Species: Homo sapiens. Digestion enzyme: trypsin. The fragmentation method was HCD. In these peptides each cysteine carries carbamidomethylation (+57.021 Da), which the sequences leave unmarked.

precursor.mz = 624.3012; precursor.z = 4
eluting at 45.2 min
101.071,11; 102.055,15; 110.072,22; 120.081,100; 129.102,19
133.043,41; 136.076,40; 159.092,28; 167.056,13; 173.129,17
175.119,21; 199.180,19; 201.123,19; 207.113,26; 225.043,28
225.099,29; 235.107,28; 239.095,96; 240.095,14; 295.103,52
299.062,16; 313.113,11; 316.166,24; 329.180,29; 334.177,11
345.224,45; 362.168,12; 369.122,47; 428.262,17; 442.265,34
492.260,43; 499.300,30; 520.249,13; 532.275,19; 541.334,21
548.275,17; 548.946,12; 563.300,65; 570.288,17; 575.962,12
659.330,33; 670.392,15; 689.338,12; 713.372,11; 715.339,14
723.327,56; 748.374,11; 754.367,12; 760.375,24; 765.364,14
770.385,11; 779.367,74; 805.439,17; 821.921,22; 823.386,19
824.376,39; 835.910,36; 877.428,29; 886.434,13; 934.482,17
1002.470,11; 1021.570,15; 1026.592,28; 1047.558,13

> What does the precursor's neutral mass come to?
The m/z less the proton mass (1.00728), all multiplied by 4, is 2493.176 Da.

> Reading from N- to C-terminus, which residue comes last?
R, arginine.

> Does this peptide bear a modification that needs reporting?
Yes, it is modified: oxidation on M19.

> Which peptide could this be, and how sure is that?
FSVVSDKNHMHFGAITCAM(+15.99)GIR - confident, 99%

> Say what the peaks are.
175.119  y1
345.224  y3
492.260  y4
563.300  y5
723.327  y6
362.168  y6++
824.376  y7
235.107  b2
334.177  b3
715.339  b12++
779.367  b14++
835.910  b15++
886.434  b16++
428.262  y4-CH4SO
499.300  y5-CH4SO
659.330  y6-CH4SO
760.375  y7-CH4SO
316.166  b3-H2O
207.113  a2
110.072  Imm-H
120.081  Imm-F
133.043  Imm-C(cam)

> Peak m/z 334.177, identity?
That's b3 at m/z 334.177, in other words the first 3 residues (FSV), charge 1+.

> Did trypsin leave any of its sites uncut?
Yes; the enzyme missed 1, after K7.